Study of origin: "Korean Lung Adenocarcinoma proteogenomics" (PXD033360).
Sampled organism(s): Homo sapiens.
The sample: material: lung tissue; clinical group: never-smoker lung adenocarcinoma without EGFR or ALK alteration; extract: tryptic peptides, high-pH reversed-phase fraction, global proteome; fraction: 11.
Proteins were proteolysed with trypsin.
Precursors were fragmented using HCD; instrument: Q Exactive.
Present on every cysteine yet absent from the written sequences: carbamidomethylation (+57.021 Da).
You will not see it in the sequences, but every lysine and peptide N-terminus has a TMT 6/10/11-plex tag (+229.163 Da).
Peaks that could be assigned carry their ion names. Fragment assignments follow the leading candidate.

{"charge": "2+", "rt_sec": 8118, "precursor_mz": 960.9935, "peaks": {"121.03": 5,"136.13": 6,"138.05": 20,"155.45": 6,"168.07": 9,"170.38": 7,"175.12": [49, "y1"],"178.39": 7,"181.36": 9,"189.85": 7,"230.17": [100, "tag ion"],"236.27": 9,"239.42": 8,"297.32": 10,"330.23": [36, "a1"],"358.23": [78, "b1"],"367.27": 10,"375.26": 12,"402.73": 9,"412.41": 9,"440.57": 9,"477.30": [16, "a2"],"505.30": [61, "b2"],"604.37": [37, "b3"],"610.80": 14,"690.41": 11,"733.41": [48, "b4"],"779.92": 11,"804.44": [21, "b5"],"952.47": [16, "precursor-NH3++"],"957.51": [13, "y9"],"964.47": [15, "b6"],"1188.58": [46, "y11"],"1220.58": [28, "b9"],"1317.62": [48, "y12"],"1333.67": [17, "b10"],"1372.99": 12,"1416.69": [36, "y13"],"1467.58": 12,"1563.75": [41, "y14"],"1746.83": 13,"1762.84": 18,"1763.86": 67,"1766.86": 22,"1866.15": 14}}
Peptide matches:
1. QFVEACGQALAVNER (confidence 99%)
Modified residues: only the fixed ones | Formula: C79[13C]4H134N23[15N]O26S | Backbone bonds with an ion: 9 of 14 | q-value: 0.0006 | Protein match: Dedicator of cytokinesis protein 9 (DOCK9, Q9BZ29) | Position in protein: 2022-2036 | Species: Homo sapiens | Measured neutral mass: 1919.972 Da | Stretches of unproven order: G7-A9, A11-E14